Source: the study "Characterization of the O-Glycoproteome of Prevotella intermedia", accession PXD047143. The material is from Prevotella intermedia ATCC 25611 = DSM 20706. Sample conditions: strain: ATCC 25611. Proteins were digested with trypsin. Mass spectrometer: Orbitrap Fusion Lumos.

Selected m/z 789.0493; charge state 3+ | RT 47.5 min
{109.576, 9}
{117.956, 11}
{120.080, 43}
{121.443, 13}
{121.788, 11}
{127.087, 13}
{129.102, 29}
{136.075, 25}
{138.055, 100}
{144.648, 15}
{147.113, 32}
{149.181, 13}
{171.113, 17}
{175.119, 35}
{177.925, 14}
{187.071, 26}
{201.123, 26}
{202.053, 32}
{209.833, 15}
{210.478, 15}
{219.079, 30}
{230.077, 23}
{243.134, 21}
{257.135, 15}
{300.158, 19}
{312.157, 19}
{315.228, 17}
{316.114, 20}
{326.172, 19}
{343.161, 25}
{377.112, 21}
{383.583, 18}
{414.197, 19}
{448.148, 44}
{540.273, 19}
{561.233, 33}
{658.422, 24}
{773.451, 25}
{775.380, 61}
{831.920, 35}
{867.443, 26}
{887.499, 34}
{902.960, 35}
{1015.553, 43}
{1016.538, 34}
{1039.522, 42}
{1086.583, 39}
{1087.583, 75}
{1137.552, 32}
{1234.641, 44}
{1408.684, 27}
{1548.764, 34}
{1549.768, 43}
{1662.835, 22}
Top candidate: AM[+15.9949]NDIAAIGEEFAQ[+0.9840]NDIELKR
Assignment confidence: 0.80
Alternatives: AM[+15.9949]NDIAAIGEEFAQN[+0.9840]DIELKR (prob. 0.15)
Precursor neutral mass: 2364.126 Da
Labelled peaks, taking the likeliest candidate: 175.119 (y1+ +R), 658.422 (y5+), 773.451 (y6+ +D), 887.499 (y7+ +N), 1016.538 (y8+ +Q[+0.9840]), 1087.583 (y9+ +A), 1234.641 (y10+ +F), 1549.768 (y13+ +GEE), 775.380 (y13++), 1662.835 (y14+ +I), 831.920 (y14++), 867.443 (y15++ +A), 902.960 (y16++ +A), 219.079 (b2+ +AM[+15.9949]), 448.148 (b4+ +ND), 561.233 (b5+ +I), 171.113 (internal-IG), 187.071 (internal-GE), 230.077 (internal-ND), 243.134 (internal-IE), 300.158 (internal-DIA), 316.114 (internal-GEE), 343.161 (internal-NDI), 377.112 (internal-M[+15.9949]ND), 414.197 (internal-NDIA), 120.080 (immonium F)